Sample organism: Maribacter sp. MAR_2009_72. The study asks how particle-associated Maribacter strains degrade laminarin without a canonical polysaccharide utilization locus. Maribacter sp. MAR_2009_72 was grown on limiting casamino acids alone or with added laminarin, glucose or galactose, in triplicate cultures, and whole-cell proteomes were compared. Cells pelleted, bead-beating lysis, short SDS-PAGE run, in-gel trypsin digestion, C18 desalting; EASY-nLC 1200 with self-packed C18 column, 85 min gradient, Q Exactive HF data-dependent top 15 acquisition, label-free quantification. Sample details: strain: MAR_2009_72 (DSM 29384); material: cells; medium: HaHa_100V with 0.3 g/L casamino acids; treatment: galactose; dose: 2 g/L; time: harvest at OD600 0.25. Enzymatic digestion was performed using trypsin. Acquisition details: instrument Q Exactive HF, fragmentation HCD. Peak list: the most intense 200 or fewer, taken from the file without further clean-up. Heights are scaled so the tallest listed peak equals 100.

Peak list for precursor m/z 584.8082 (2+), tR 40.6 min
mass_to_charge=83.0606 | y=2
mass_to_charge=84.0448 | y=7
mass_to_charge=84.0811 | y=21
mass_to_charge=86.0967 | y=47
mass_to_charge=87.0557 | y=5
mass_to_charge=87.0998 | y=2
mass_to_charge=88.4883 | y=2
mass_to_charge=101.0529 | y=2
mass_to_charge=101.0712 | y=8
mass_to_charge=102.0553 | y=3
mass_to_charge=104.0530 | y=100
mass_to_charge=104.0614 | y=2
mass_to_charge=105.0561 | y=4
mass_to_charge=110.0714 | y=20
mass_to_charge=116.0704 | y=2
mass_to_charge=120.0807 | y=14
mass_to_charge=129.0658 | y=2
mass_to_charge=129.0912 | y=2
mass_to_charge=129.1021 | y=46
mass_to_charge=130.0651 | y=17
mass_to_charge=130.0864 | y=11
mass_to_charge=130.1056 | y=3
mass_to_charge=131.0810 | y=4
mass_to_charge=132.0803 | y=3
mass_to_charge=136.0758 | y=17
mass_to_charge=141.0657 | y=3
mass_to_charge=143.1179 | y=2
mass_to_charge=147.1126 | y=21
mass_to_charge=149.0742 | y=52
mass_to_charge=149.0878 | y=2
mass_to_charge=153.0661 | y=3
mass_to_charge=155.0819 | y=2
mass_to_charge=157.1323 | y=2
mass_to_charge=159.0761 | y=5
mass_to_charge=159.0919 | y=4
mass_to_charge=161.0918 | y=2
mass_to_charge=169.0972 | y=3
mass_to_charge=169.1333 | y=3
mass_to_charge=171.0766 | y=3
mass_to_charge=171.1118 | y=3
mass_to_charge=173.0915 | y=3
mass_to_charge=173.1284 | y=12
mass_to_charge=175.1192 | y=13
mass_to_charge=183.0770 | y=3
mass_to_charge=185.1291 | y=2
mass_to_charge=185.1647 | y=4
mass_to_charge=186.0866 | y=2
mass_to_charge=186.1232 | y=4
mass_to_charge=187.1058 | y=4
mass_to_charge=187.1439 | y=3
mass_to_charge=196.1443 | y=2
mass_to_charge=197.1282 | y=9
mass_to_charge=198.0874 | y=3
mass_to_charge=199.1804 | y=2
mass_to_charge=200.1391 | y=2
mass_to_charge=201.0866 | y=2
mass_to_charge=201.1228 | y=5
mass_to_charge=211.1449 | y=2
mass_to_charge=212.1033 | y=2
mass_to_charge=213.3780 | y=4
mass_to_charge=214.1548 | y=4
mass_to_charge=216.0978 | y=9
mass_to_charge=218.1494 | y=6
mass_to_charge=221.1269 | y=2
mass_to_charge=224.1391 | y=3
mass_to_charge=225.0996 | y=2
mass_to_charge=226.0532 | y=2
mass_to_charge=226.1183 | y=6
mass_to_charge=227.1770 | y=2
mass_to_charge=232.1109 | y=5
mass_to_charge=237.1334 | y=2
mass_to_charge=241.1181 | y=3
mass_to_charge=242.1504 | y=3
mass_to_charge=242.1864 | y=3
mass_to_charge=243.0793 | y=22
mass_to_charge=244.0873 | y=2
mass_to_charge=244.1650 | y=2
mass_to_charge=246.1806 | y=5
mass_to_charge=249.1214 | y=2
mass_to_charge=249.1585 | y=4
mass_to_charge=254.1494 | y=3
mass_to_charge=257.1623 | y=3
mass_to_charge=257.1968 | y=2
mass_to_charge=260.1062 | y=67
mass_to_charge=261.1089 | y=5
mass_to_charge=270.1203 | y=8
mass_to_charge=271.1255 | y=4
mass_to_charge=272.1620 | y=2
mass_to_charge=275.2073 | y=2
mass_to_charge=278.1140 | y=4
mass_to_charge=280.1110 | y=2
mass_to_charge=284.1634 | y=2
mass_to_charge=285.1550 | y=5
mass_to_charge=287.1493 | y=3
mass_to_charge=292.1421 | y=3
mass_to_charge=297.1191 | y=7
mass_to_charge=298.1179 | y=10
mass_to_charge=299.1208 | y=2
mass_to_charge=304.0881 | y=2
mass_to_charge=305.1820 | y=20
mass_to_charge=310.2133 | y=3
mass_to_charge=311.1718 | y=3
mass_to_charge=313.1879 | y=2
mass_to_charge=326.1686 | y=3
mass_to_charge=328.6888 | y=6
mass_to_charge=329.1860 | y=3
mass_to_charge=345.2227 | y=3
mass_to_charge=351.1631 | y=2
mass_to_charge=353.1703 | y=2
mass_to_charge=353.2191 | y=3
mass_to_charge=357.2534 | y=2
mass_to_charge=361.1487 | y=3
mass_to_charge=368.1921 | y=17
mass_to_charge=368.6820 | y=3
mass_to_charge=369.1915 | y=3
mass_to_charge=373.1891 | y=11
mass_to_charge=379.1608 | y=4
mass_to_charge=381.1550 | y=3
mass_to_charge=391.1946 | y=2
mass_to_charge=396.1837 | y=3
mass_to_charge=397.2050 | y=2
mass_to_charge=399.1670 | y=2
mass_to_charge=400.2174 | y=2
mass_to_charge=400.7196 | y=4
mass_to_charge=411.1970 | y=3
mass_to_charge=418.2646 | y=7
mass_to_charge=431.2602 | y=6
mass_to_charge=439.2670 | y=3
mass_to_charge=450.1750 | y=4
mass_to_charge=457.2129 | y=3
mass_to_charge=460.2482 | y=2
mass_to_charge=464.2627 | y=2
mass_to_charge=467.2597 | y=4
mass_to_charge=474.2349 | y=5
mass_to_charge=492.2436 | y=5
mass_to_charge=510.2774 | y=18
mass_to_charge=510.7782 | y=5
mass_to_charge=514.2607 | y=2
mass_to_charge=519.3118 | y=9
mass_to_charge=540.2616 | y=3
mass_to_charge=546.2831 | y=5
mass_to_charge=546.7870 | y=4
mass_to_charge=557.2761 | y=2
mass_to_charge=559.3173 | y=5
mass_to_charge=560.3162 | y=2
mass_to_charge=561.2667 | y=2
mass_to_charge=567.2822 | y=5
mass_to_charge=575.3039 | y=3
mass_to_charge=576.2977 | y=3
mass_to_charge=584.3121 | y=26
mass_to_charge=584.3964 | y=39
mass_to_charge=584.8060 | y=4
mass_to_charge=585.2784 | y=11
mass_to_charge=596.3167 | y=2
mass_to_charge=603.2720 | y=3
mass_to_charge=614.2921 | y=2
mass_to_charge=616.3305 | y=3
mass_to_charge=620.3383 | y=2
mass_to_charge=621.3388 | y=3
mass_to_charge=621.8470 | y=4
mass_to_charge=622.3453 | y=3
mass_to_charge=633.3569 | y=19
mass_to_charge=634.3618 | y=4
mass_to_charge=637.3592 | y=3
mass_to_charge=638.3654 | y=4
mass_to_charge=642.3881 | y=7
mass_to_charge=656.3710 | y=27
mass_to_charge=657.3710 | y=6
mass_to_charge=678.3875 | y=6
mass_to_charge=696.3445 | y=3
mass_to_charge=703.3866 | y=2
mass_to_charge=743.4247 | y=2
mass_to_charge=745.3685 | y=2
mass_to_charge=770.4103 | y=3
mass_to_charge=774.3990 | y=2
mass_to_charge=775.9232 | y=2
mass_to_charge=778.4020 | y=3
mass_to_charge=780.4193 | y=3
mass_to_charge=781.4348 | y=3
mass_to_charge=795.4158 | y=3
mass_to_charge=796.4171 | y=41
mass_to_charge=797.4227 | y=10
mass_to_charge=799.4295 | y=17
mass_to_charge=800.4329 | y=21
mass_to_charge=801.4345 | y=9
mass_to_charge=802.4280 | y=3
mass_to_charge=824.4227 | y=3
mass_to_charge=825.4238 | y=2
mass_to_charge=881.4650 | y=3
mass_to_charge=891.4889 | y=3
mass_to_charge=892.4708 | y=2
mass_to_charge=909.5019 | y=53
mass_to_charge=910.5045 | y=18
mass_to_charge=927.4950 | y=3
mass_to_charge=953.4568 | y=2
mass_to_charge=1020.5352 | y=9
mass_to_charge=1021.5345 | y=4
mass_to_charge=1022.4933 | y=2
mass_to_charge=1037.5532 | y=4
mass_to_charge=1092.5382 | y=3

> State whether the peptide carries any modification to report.
No reportable modification.

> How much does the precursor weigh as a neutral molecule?
It is 1167.602 Da, since (m/z − 1.00728) × 2 gives that value.

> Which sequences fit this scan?
MQLYNTLSAK [99%]

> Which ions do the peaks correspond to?
84.0448 [Imm-Q-NH3], 84.0811 [Imm-K-NH3], 86.0967 [Imm-L/I], 87.0557 [Imm-N], 87.0998 [Imm-L/I M+1], 101.0712 [Imm-Q], 104.0530 [Imm-M], 105.0561 [Imm-M M+1], 129.1021 [y1-H2O], 130.0864 [y1-NH3], 130.1056 [y1-H2O M+1], 131.0810 [int. SA-CO], 136.0758 [Imm-Y], 141.0657 [int. SA-H2O], 147.1126 [y1], 159.0761 [int. SA], 198.0874 [int. NT-H2O], 200.1391 [y2-H2O], 201.1228 [y2-NH3], 214.1548 [int. QL-CO], 216.0978 [int. NT], 218.1494 [y2], 232.1109 [a2], 242.1504 [int. QL], 243.0793 [b2-NH3], 254.1494 [int. LSA-H2O], 260.1062 [b2], 261.1089 [b2 M+1], 272.1620 [int. LSA], 278.1140 [int. YN], 305.1820 [y3], 361.1487 [int. YNT-H2O], 373.1891 [b3], 379.1608 [int. YNT], 391.1946 [int. LYN], 418.2646 [y4], 492.2436 [int. LYNT], 510.2774 [y9-H2O++], 510.7782 [y9-H2O++ M+1], 519.3118 [y5], 584.8060 [precursor++], 616.3305 [y6-NH3], 633.3569 [y6], 634.3618 [y6 M+1], 778.4020 [y7-H2O], 796.4171 [y7], 797.4227 [y7 M+1], 891.4889 [y8-H2O], 892.4708 [y8-NH3], 909.5019 [y8], 910.5045 [y8 M+1], 1020.5352 [y9-NH3], 1021.5345 [y9-NH3 M+1], 1022.4933 [b9], 1037.5532 [y9]

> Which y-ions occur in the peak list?
y1, y2, y3, y4, y5, y6, y7, y8 and y9.

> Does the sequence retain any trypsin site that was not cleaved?
None present.

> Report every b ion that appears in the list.
b2, b3 and b9.

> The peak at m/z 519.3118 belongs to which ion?
At m/z 519.3118 the ion is y5, which denotes the last 5 residues (TLSAK), charge 1+.